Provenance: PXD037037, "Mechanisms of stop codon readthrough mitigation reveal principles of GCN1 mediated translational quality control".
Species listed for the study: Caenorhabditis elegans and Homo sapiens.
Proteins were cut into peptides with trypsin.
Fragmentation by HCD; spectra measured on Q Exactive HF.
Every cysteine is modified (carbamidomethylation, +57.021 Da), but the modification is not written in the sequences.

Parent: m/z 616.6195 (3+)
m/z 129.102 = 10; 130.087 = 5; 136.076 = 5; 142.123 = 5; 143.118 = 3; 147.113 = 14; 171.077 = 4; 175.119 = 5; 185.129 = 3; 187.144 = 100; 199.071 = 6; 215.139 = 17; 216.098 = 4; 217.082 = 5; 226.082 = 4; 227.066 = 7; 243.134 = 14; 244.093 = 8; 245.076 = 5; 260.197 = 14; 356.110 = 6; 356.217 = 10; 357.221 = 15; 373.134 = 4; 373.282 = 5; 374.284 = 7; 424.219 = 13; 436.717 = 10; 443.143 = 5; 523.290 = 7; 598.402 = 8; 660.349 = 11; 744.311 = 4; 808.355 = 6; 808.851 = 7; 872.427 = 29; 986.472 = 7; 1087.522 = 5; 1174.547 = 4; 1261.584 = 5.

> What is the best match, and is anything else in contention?
TIQDESSTNPDHVGGYK (confidence 99%)

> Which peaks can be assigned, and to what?
- y1 +K, 147.113
- y4 +GGY, 424.219
- y5 +V, 523.290
- y6 +H, 660.349
- y8 +PD, 872.427
- y8^2, 436.717
- y9 +N, 986.472
- y10 +T, 1087.522
- y11 +S, 1174.547
- y12 +S, 1261.584
- b2 +TI, 215.139
- y1-H2O, 129.102
- y1-NH3, 130.087
- y15-H2O^2, 808.355
- y15-NH3^2, 808.851
- b7-NH3, 744.311
- a2, 187.144
- ES-H2O internal, 199.071
- TN internal, 216.098
- ES internal, 217.082
- DE-H2O internal, 227.066
- QD internal, 244.093
- DE internal, 245.076
- QDE internal, 373.134
- imm(Y), 136.076

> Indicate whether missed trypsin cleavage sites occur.
Zero.

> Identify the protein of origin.
Probable calcium-binding mitochondrial carrier K02F3.2 (K02F3.2, Q21153, Caenorhabditis elegans), residues 676 to 692.

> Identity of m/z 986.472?
The signal at m/z 986.472 is annotated y9: the last 9 residues (NPDHVGGYK), charge 1+.

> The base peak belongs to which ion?
You are looking at a2 at m/z 187.144, which corresponds to the first 2 residues (TI), charge 1+, minus CO.